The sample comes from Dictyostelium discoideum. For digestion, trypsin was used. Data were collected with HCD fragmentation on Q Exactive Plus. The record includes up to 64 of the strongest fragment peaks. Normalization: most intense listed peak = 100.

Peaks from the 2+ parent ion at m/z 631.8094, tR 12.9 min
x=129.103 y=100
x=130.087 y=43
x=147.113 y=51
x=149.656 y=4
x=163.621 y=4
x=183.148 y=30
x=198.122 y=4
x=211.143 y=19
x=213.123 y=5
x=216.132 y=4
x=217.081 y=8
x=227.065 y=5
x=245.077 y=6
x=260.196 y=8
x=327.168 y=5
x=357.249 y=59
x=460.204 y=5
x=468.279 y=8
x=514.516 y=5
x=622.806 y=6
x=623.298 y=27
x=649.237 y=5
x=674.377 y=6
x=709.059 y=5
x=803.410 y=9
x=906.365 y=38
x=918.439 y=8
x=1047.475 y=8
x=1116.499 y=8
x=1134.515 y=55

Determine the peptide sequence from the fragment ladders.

Since the precursor at m/z 631.8094 has charge 2+, its neutral mass is 1261.604 Da.

y series, read from the C-terminus, starting from water plus a proton (19.018):
y1 147.113: +128.095 = K
y2 260.196: +113.083 = L/I
y3 357.249: +97.053 = P
y ion 674.377: +317.128 = tentatively M + W, order unknown
y ion 803.410: +129.033 = E
y ion 918.439: +115.029 = D
y ion 1047.475: +129.036 = E
y ion 1134.515: +87.040 = S
What remains between the final y ion and the whole peptide (MH+)? 128.10 = K

b ladder (N-terminus first), start = proton (1.007):
b2 216.132: +215.125 = tentatively K + S, order unknown
b4 460.204: +244.072 = tentatively D + E, or M(+15.99) + P, order unknown
b ion 906.365: +446.161 = an unassigned stretch
b ion 1116.499: +210.134 = tentatively L/I + P, order unknown
Step from the last b ion to MH+ less water: 128.10 = K

Putting the steps together: KSEDE[317.128 Da]PLK. This is not a full sequence. L is written for L/I.

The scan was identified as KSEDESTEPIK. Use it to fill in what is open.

317.128 = STE (calculated 317.122)
The whole peptide comes to 1261.604 Da, against 1261.604 measured.

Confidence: high
Explained peaks: 147.11 = y1+ | 260.20 = y2+ | 357.25 = y3+ | 674.38 = y6+ | 803.41 = y7+ | 918.44 = y8+ | 1047.48 = y9+ | 1134.52 = y10+ | 216.13 = b2+ | 460.20 = b4+ | 906.37 = b8+ | 1116.50 = b10+ | 129.10 = y1-H2O+ | 130.09 = y1-NH3+ | 468.28 = y4-H2O+ | 198.12 = b2-H2O+ | 327.17 = b3-H2O+ | 622.81 = parent-H2O++ | 623.30 = parent-NH3++ | 183.15 = internal-PI-CO | 211.14 = internal-PI | 217.08 = internal-SE | 227.07 = internal-ED-H2O | 245.08 = internal-ED